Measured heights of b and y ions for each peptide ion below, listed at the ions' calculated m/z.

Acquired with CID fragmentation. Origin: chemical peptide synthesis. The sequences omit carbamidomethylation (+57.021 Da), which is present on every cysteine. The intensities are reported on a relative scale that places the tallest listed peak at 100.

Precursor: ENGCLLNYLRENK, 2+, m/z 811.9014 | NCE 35
244.093 2 b2
261.156 4 y2
301.114 2 b3
390.198 2 y3
411.727 2 y6 2+
461.145 4 b4
468.749 2 y7 2+
525.291 5 y8 2+
546.299 18 y4
574.229 2 b5
581.833 2 y9 2+
617.306 4 b10 2+
659.383 13 y5
661.848 6 y10 2+
681.827 7 b11 2+
687.313 5 b6
690.359 18 y11 2+
738.849 10 b12 2+
747.380 100 y12 2+
801.356 4 b7
822.447 14 y6
936.490 35 y7
964.419 4 b8
1049.574 20 y8
1077.503 2 b9
1162.658 8 y9
1233.604 7 b10
1322.688 2 y10
1362.647 14 b11
1379.710 2 y11
1476.690 5 b12
1493.753 1 y12

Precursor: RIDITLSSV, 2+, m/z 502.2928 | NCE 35
205.118 33 y2
292.150 42 y3
356.721 12 b6 2+
385.219 25 b3
400.237 12 b7 2+
405.234 12 y4
443.753 29 b8 2+
599.351 21 b5
712.435 100 b6
799.467 71 b7
886.499 46 b8

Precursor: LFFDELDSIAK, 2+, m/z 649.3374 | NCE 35
218.150 3 y2
261.160 25 b2
331.234 1 y3
408.228 5 b3
418.266 12 y4
519.261 16 y9 2+
523.255 6 b4
533.293 15 y5
592.795 8 y10 2+
765.382 5 b6
775.420 12 y7
880.409 5 b7
890.447 29 y8
967.441 2 b8
1037.515 100 y9
1080.525 2 b9
1151.562 3 b10
1184.583 4 y10

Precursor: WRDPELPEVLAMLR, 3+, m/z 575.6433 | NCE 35
175.119 2 y1
229.611 5 b3 2+
245.644 5 y4 2+
288.203 6 y2
302.186 3 y5 2+
342.659 29 b5 2+
343.188 2 b2
351.720 3 y6 2+
399.201 19 b6 2+
416.241 11 y7 2+
419.243 19 y3
447.727 10 b7 2+
458.215 3 b3
464.768 100 y8 2+
490.281 52 y4
512.248 16 b8 2+
521.310 10 y9 2+
555.267 5 b4
561.783 57 b9 2+
603.365 32 y5
618.325 59 b10 2+
653.843 29 b11 2+
684.310 10 b5
691.871 2 y12 2+
702.433 13 y6
719.363 13 b12 2+
775.905 10 b13 2+
797.394 65 b6
831.476 5 y7
928.528 14 y8
1023.489 3 b8
1122.558 2 b9

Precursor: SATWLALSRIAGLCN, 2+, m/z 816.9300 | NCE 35
293.091 39 y2
402.213 2 y7 2+
406.175 5 y3
445.729 3 y8 2+
446.203 3 b4
463.197 34 y4
534.234 16 y5
559.287 1 b5
585.835 1 b11 2+
614.346 3 b12 2+
630.325 2 b6
647.318 9 y6
670.888 8 b13 2+
687.372 2 y12 2+
737.895 2 y13 2+
743.409 3 b7
750.903 20 b14 2+
773.414 2 y14 2+
803.419 3 y7
890.451 6 y8
986.542 12 b9
1003.535 2 y9
1074.572 4 y10
1099.626 31 b10
1170.663 100 b11
1227.684 10 b12
1340.769 89 b13

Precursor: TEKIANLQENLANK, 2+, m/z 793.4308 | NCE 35
231.098 1 b2
261.156 8 y2
332.193 9 y3
359.193 6 b3
445.277 7 y4
465.256 5 y8 2+
472.277 42 b4
522.278 2 y9 2+
543.314 26 b5
557.796 2 y10 2+
559.320 20 y5
614.338 57 y11 2+
657.357 6 b6
663.357 2 b12 2+
678.386 78 y12 2+
688.362 21 y6
720.378 6 b13 2+
742.907 7 y13 2+
770.441 13 b7
816.421 27 y7
898.499 7 b8
929.505 39 y8
1027.542 12 b9
1043.548 51 y9
1114.585 100 y10
1141.585 14 b10
1227.669 40 y11
1254.669 17 b11
1325.706 10 b12
1355.764 5 y12
1439.749 4 b13

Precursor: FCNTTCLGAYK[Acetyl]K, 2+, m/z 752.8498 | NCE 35
308.106 31 b2
317.218 36 y2
422.149 8 b3
480.282 53 y3
523.197 20 b4
551.319 26 y4
599.300 3 y10 2+
608.340 100 y5
624.245 8 b5
679.797 15 b11 2+
721.424 55 y6
784.275 8 b6
881.455 72 y7
897.359 14 b7
954.381 5 b8
982.503 62 y8
1025.418 24 b9
1083.550 36 y9
1188.481 35 b10
1197.593 96 y10
1357.624 10 y11
1358.587 10 b11

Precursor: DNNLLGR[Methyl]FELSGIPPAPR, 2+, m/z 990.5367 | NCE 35
440.262 1 y4
457.204 2 b4
537.314 16 y5
677.385 1 y12 2+
705.896 2 y13 2+
707.420 3 y7
762.438 1 y14 2+
794.452 3 y8
797.426 1 b7
819.436 4 b15 2+
854.954 3 b16 2+
876.002 3 y16 2+
907.536 10 y9
933.023 100 y17 2+
944.495 2 b8
1036.579 3 y10
1073.537 7 b9
1183.647 7 y11
1330.675 2 b12
1443.759 14 b13
1708.902 4 b16

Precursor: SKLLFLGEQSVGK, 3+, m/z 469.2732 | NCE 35
147.113 3 y1
204.134 16 y2
216.134 13 b2
259.650 3 y5 2+
295.189 3 b5 2+
303.203 8 y3
324.172 4 y6 2+
329.218 9 b3
351.731 55 b6 2+
352.682 59 y7 2+
380.242 16 b7 2+
390.235 22 y4
409.224 44 y8 2+
442.302 53 b4
444.763 32 b8 2+
482.759 38 y9 2+
508.792 14 b9 2+
518.293 33 y5
539.301 6 y10 2+
552.308 8 b10 2+
589.371 59 b5
595.843 16 y11 2+
601.843 12 b11 2+
630.353 8 b12 2+
647.336 27 y6
659.890 1 y12 2+
702.455 35 b6
704.357 100 y7
759.476 5 b7
817.441 4 y8
888.519 3 b8

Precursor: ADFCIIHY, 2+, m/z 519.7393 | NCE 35
182.081 21 y1
187.071 8 b2
273.158 1 y4 2+
319.140 37 y2
334.140 10 b3
353.173 1 y5 2+
426.707 100 y6 2+
429.202 23 b7 2+
432.224 29 y3
484.221 5 y7 2+
494.170 9 b4
545.308 26 y4
607.254 15 b5
705.339 34 y5
720.339 17 b6
852.407 28 y6
857.397 25 b7
967.434 3 y7

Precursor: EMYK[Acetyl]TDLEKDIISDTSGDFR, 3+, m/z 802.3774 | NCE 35
261.090 1 b2
291.138 2 y5 2+
322.187 36 y2
399.175 2 y7 2+
405.671 3 b6 2+
424.154 2 b3
437.214 6 y3
442.691 7 y8 2+
494.236 26 y4
499.233 10 y9 2+
526.734 2 b8 2+
555.775 10 y10 2+
581.268 38 y5
594.259 5 b4
613.288 3 y11 2+
648.295 31 b10 2+
677.336 12 y12 2+
682.315 46 y6
695.307 26 b5
704.837 35 b11 2+
741.857 5 y13 2+
761.379 41 b12 2+
797.342 5 y7
810.334 1 b6
855.913 43 y15 2+
862.408 15 b14 2+
884.374 100 y8
906.437 16 y16 2+
912.932 73 b15 2+
923.418 9 b7
956.448 13 b16 2+
984.959 3 b17 2+
991.489 8 y17 2+
997.458 43 y9
1042.472 8 b18 2+
1052.460 20 b8
1073.021 9 y18 2+
1110.543 5 y10
1116.007 6 b19 2+
1138.541 5 y19 2+
1180.555 2 b9
1225.570 2 y11
1295.582 8 b10
1408.667 8 b11
1521.750 3 b12

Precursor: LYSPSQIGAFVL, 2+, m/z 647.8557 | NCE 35
231.170 7 y2
277.155 10 b2
364.187 22 b3
378.239 7 y3
449.276 2 y4
461.239 5 b4
506.297 63 y5
548.271 5 b5
619.381 100 y6
676.330 44 b6
747.440 5 y7
789.414 98 b7
846.436 7 b8
917.473 34 b9
931.525 27 y9
1064.541 34 b10
1163.609 15 b11

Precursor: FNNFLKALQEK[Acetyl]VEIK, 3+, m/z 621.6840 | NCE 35
244.658 6 y4 2+
260.197 12 y2
262.119 10 b2
329.710 2 y5 2+
376.162 7 b3
382.708 2 b6 2+
389.239 2 y3
394.232 4 y6 2+
418.227 2 b7 2+
458.261 2 y7 2+
474.769 4 b8 2+
488.308 6 y4
514.803 1 y8 2+
523.230 9 b4
538.798 2 b9 2+
550.322 5 y9 2+
603.319 46 b10 2+
614.369 20 y10 2+
658.413 3 y5
670.911 49 y11 2+
688.372 1 b11 2+
737.906 7 b12 2+
744.445 39 y12 2+
764.409 4 b6
787.456 3 y6
801.467 100 y13 2+
802.428 43 b13 2+
835.446 2 b7
858.488 28 y14 2+
948.530 1 b8

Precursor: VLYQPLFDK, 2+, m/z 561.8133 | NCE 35
213.160 24 b2
262.140 4 y2
310.176 1 y5 2+
374.205 1 y6 2+
376.223 9 b3
409.208 5 y3
455.737 52 y7 2+
504.282 20 b4
512.279 8 y8 2+
522.292 2 y4
601.334 3 b5
619.345 48 y5
714.419 3 b6
747.404 20 y6
861.487 4 b7
910.467 100 y7
976.514 8 b8
1023.551 4 y8